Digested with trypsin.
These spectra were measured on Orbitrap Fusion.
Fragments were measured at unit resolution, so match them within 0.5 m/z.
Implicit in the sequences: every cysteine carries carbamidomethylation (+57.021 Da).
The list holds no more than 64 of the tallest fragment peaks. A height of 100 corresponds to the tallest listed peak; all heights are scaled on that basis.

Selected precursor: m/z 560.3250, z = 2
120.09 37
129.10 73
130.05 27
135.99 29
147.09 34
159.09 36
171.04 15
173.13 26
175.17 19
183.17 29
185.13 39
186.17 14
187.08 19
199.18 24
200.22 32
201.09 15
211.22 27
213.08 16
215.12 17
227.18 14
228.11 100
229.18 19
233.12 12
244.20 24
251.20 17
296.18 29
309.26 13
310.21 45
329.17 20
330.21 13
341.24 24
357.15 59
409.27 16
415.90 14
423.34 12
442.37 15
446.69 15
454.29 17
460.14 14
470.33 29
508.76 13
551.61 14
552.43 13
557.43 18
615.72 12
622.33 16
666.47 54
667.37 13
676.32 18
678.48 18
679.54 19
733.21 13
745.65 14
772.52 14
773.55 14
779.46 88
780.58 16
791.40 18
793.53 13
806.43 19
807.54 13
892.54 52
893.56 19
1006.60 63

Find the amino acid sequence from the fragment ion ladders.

Taking the precursor at m/z 560.3250 with its charge of 2+, we get a neutral mass of 1118.635 Da.

y series, read from the C-terminus, starting from water plus a proton (19.018):
y1 147.09: +128.07 = K/Q
y2 310.21: +163.12 = Y
y3 423.34: +113.13 = L/I
y5 666.47: +243.13 = a gap consistent with D + K/Q, or E + N, or G + W, or R + S
y6 779.46: +112.99 = L/I
y7 892.54: +113.08 = L/I
y8 1006.60: +114.06 = N
Gap between the last y ion and the whole peptide (MH+): 113.04 = L/I

b ladder (N-terminus first), start = proton (1.007):
b2 228.11: +227.10 = a gap consistent with A + R, or K/Q + V, or L/I + N
b3 341.24: +113.13 = L/I
b4 454.29: +113.05 = L/I

The steps fix LNLL<gap 243.13>LY(K/Q), where a mass stands for residues that they leave open. L is written for L/I.

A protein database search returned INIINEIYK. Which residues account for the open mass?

Gap 243.13 -> NE (243.086)
Calculated mass 1118.634 Da; observed 1118.635 Da.

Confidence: confident, 99%
Fragment assignments: 129.10 (y1-H2O) | 135.99 (immonium Y) | 147.09 (y1) | 200.22 (a2) | 211.22 (b2-NH3) | 228.11 (b2) | 310.21 (y2) | 341.24 (b3) | 423.34 (y3) | 454.29 (b4) | 551.61 (precursor-H2O 2+) | 666.47 (y5) | 667.37 (y5 M+1) | 779.46 (y6) | 780.58 (y6 M+1) | 793.53 (b7-NH3) | 892.54 (y7) | 893.56 (y7 M+1) | 1006.60 (y8)